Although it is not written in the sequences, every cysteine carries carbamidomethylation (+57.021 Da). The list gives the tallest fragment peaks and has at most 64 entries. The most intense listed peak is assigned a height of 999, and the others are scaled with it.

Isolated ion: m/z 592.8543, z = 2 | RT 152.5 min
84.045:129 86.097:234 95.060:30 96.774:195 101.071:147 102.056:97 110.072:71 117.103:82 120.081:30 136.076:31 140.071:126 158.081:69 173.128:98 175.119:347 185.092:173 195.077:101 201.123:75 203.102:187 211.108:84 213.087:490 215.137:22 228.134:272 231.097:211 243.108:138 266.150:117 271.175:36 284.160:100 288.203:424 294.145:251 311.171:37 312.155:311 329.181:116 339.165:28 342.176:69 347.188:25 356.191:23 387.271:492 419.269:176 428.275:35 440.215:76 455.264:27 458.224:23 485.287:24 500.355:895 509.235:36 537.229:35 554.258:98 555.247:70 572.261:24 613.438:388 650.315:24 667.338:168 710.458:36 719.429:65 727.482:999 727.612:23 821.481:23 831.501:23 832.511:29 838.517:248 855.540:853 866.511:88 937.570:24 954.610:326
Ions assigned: y1 175.119; y2 288.203; y3 387.271; y4 500.355; y5 613.438; y6 727.482; y7 855.540; y7++ 428.275; y8 954.610; b2 231.097; b4 458.224; b5 572.261; y2-NH3 271.175; y6-NH3 710.458; y7-NH3 838.517; b2-H2O 213.087; b3-H2O 312.155; b4-H2O 440.215; b5-H2O 554.258; b6-H2O 667.338; a1 102.056; a2 203.102; internal-TV-CO 173.128; internal-TV 201.123; internal-VQ 228.134; internal-QN 243.108; internal-TVQ-H2O 311.171; internal-TVQ 329.181; internal-VQN 342.176; internal-QNI 356.191; internal-VQNI 455.264; Imm-E-H2O 84.045; Imm-L/I 86.097; Imm-Q 101.071
Assignment: ETVQNILVLR
Estimated probability: 0.99
Other candidates: none in contention
Molecular formula: C52H93N15O16
Calculated monoisotopic mass: 1183.6925 Da
Share of listed intensity explained: 79%
Backbone bonds with an ion: 8 of 9
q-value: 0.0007
Measured neutral mass: 1183.694 Da

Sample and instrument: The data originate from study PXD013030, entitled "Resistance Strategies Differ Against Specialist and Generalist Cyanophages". Recorded for this sample: organism: Synechococcus; treatment: cyanophage infection. Enzyme used for proteolysis: trypsin. Fragmentation was carried out by HCD, with Q Exactive as the instrument.